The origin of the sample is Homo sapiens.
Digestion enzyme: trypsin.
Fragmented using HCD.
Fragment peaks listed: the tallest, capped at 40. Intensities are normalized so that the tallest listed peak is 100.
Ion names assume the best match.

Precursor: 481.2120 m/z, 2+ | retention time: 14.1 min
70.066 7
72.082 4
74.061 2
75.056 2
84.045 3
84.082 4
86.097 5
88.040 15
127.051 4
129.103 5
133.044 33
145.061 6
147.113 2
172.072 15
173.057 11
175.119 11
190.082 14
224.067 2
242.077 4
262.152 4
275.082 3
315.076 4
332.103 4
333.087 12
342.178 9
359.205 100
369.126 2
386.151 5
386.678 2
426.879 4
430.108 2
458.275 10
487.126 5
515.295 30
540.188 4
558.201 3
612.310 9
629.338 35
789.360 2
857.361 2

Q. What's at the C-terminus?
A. Arginine, written R.

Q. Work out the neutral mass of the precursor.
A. Neutral mass = 2 × (m/z − 1.00728) = 960.409 Da.

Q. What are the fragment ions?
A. 175.119 = y1, 262.152 = y2, 359.205 = y3, 458.275 = y4, 515.295 = y5, 629.338 = y6, 173.057 = b2, 333.087 = b3, 342.178 = y3-NH3, 612.310 = y6-NH3, 386.678 = y7-NH3^2, 315.076 = b3-H2O, 430.108 = b4-NH3, 487.126 = b5-NH3, 88.040 = a1, 145.061 = a2, 172.072 = internal-NG, 275.082 = internal-C[Carbamidomethyl]N, 332.103 = internal-GC[Carbamidomethyl]N, 70.066 = P immonium, 72.082 = V immonium, 133.044 = C(cam) immonium

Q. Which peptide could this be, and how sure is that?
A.
1) DGC[Carbamidomethyl]NGVPSR: 99%

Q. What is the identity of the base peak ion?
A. Ion y3 is the peak at m/z 359.205: the last 3 residues (PSR), charge 1+.

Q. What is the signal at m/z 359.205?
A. The peak at m/z 359.205 is assigned to y3, which represents the last 3 residues (PSR), charge 1+.

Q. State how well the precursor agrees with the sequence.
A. The m/z should be 481.2114 in theory, so the error is +1.2 ppm.

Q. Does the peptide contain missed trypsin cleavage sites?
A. Zero.